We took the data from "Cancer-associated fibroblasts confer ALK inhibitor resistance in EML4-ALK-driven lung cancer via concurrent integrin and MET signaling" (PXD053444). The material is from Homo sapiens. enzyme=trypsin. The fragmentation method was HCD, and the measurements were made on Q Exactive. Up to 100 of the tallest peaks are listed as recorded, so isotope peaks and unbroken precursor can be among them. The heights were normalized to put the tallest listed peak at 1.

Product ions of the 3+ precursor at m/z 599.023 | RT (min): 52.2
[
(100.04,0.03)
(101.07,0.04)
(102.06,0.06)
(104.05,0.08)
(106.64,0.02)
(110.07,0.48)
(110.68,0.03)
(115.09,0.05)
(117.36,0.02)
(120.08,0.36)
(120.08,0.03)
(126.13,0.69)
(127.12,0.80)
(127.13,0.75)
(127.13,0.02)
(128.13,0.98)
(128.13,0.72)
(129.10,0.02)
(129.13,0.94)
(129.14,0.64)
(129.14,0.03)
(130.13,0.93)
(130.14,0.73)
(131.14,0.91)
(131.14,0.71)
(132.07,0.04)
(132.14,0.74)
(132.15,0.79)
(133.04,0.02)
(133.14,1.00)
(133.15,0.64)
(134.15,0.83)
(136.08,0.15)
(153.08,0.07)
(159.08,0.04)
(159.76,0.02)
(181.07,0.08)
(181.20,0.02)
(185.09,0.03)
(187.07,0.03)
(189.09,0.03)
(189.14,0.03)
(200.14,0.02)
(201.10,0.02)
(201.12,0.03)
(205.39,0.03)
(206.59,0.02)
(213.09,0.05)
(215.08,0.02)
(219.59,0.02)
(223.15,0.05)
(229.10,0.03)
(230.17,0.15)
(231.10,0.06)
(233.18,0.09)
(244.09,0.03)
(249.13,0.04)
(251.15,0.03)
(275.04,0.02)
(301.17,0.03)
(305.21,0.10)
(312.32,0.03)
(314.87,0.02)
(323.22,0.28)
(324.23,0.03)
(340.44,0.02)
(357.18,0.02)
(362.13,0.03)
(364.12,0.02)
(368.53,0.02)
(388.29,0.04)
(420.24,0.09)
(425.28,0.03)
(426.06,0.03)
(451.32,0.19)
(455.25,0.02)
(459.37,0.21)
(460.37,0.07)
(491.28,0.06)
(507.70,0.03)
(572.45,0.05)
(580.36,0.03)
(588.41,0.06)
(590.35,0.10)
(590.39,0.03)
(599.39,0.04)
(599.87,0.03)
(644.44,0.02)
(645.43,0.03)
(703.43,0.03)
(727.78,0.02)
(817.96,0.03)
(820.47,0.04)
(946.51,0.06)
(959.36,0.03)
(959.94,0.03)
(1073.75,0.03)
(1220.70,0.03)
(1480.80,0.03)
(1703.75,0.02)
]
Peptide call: [TMTpro]-DAVIQDLERK[TMTpro] - 0.90
Modified residues: a TMTpro tag on the N-terminus and a TMTpro tag on K10 | Explained intensity: 78% | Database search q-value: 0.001 | Observed mass: 1794.047 Da
Assigned peaks: 101.07 = Imm-Q, 102.06 = Imm-E, 126.13 = reporter ion, 127.12 = reporter ion, 127.13 = reporter ion, 127.13 = reporter ion, 128.13 = reporter ion, 128.13 = reporter ion, 129.13 = reporter ion, 129.14 = reporter ion, 129.14 = reporter ion, 130.13 = reporter ion, 130.14 = reporter ion, 131.14 = reporter ion, 131.14 = reporter ion, 132.14 = reporter ion, 132.15 = reporter ion, 133.14 = reporter ion, 133.15 = reporter ion, 134.15 = reporter ion, 305.21 = whole tag, 420.24 = b1, 425.28 = y4++, 451.32 = y1, 491.28 = b2, 590.35 = b3, 590.39 = y2-NH3, 703.43 = b4, 946.51 = b6